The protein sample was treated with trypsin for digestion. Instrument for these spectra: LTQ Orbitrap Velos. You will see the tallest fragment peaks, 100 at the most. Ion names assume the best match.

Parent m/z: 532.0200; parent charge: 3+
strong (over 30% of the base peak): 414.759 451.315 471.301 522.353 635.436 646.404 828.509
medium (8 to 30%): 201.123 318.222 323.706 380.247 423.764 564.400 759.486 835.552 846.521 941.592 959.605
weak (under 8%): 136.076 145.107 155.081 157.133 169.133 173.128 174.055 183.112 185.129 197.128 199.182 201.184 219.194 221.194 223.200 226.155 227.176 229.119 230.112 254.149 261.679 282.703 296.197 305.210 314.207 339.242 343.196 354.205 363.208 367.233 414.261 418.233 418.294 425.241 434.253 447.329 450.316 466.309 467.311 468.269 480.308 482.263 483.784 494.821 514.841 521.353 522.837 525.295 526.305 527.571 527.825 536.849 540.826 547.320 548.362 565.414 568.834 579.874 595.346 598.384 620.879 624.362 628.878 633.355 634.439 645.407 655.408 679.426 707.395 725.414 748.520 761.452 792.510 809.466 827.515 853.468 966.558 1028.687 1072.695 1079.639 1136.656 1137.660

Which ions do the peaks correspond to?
{"y1 +K[iTRAQ8plex]": 451.315, "y2 +A": 522.353, "y2^2": 261.679, "y3 +L": 635.436, "y3^2": 318.222, "y4 +I": 748.520, "y5 +S": 835.552, "b1 +[iTRAQ8plex]-E": 434.253, "b3 +VL": 646.404, "b4 +I": 759.486, "b5 +S": 846.521, "b6 +I": 959.605, "b7 +L": 1072.695, "y6-17^2": 466.309, "b5-18": 828.509, "b6-18": 941.592, "internal LA-28": 157.133, "internal IS-28": 173.128, "internal IS-18": 183.112, "internal LA": 185.129, "internal IS": 201.123, "internal LI": 227.176, "internal LIS-18": 296.197, "internal LIS": 314.207, "tag ion": 305.210}

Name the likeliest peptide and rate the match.
- [iTRAQ8plex]-EVLISILAK[iTRAQ8plex] 0.99

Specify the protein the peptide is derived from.
Translocator of the inner chloroplast envelope membrane 110k (Tic110, B7GEF3), residues 533 to 541.

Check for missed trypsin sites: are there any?
There are none.

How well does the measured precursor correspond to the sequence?
+3.5 ppm, based on a calculated m/z of 532.0182.